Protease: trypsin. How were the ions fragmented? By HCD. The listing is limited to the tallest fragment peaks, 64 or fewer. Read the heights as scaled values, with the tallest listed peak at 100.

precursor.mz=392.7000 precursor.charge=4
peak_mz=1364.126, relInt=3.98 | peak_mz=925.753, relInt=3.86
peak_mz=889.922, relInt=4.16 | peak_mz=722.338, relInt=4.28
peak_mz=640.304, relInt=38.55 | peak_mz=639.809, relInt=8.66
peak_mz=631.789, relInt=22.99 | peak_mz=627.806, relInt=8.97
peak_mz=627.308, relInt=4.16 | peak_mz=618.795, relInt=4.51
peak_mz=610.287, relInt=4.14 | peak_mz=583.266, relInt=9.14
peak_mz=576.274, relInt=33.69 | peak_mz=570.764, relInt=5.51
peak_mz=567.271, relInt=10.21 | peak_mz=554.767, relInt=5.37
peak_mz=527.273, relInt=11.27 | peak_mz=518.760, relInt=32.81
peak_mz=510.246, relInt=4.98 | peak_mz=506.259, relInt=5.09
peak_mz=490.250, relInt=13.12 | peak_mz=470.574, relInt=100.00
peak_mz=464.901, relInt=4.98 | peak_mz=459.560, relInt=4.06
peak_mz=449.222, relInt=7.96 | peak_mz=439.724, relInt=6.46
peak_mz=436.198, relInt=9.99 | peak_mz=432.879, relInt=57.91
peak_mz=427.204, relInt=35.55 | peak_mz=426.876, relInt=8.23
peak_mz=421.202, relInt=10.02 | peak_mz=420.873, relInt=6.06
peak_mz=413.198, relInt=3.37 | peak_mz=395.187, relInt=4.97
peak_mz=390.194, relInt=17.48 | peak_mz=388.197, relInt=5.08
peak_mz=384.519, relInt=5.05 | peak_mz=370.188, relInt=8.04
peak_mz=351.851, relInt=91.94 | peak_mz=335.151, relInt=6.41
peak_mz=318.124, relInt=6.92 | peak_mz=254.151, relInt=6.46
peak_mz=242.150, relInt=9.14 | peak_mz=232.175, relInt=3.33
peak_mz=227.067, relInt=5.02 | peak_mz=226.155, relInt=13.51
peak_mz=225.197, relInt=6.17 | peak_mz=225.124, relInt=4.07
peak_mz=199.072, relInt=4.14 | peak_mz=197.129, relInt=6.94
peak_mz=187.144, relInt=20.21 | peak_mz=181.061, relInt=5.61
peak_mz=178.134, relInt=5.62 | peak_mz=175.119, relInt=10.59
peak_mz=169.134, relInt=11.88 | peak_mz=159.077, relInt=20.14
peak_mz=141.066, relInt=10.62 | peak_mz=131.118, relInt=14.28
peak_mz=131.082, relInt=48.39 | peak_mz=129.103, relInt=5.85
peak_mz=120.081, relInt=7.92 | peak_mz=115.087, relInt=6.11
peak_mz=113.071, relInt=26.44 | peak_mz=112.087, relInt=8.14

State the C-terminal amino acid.
R, that is, arginine.

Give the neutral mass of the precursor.
Computed: 1566.771 Da. Method: (m/z − 1.00728) × 4.

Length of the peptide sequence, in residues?
The peptide is 13 residues long.

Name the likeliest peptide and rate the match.
GTLQDGTRRFTC(cam)R (confidence 0.99)

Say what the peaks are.
- y1+, 175.119
- y2+, 335.151
- y3+, 436.198
- y4+, 583.266
- y5++, 370.188
- y8++, 527.273
- y8+++, 351.851
- y9+++, 390.194
- y10+++, 432.879
- y11+++, 470.574
- b2+, 159.077
- y2-NH3+, 318.124
- y5-NH3+, 722.338
- y6-NH3++, 439.724
- y7-NH3++, 490.250
- y8-NH3++, 518.760
- y9-NH3++, 576.274
- y10-H2O++, 639.809
- y10-NH3++, 640.304
- b2-H2O+, 141.066
- b3-H2O+, 254.151
- a2+, 131.082
- precursor-H2O++++, 388.197
- LQ internal, 242.150
- imm. R-NH3, 112.087
- imm. F, 120.081